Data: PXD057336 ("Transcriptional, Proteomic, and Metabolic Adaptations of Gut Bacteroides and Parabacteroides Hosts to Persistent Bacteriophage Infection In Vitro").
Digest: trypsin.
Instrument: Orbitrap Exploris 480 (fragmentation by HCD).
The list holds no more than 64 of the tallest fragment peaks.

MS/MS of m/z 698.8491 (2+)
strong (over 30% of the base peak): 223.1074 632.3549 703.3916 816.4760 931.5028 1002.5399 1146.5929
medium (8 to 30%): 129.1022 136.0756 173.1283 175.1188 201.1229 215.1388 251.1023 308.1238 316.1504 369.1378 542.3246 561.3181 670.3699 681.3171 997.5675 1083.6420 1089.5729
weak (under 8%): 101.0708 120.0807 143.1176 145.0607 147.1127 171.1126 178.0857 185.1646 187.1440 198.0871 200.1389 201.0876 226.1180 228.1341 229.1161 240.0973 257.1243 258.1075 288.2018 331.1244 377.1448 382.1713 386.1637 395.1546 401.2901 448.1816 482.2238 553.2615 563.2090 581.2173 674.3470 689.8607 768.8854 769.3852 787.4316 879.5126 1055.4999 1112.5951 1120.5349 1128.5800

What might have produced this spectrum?
SYGSADLAAC[+57.0215]LLR (0.99)

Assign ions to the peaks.
175.1188 [y1 +R]; 288.2018 [y2 +L]; 401.2901 [y3 +L]; 561.3181 [y4 +C[+57.0215]]; 632.3549 [y5 +A]; 703.3916 [y6 +A]; 816.4760 [y7 +L]; 931.5028 [y8 +D]; 1002.5399 [y9 +A]; 1089.5729 [y10 +S]; 1146.5929 [y11 +G]; 251.1023 [b2 +SY]; 308.1238 [b3 +G]; 395.1546 [b4 +S]; 581.2173 [b6 +AD]; 1128.5800 [y11-H2O]; 377.1448 [b4-H2O]; 448.1816 [b5-H2O]; 563.2090 [b6-H2O]; 223.1074 [a2]; 145.0607 [internal-GS]; 201.1229 [internal-DL-CO]; 229.1161 [internal-DL]; 331.1244 [internal-GSAD]; 136.0756 [imm(Y)]

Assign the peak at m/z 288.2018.
The identity of the m/z 288.2018 peak is y2: the last 2 residues (LR), charge 1+.

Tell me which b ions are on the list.
b2, b3, b4 and b6.

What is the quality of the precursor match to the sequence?
Expected m/z 698.8481; deviation +1.4 ppm.